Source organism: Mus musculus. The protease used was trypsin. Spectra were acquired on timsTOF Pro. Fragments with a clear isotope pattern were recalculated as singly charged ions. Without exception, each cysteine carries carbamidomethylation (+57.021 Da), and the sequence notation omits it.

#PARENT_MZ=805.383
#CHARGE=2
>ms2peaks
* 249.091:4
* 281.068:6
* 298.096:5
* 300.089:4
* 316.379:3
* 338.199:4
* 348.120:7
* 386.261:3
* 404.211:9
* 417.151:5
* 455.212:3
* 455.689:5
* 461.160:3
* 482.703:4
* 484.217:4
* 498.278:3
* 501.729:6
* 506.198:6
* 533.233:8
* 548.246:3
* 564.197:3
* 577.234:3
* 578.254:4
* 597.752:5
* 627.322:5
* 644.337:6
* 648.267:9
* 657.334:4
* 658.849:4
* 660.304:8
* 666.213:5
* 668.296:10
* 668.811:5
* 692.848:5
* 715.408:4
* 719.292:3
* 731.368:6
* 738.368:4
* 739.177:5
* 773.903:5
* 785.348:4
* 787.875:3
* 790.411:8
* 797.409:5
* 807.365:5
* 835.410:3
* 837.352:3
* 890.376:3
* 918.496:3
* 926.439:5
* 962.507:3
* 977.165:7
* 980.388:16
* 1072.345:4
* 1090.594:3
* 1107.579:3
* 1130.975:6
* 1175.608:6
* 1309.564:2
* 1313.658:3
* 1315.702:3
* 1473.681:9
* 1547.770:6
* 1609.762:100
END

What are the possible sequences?
HCHAAAATCILEAGK - 99%

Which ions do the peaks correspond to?
298.096 b2; 404.211 y4; 417.151 b3-H2O; 506.198 b4; 577.234 b5; 648.267 b6; 668.296 b12^2; 719.292 b7; 790.411 y7; 962.507 y9; 980.388 b9; 1175.608 y12; 1609.762 precursor

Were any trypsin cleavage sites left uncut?
The peptide contains none.

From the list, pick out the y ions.
y4, y7, y9 and y12.

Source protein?
COMM domain-containing protein 3 (Commd3, Q63829), residues 61 to 75.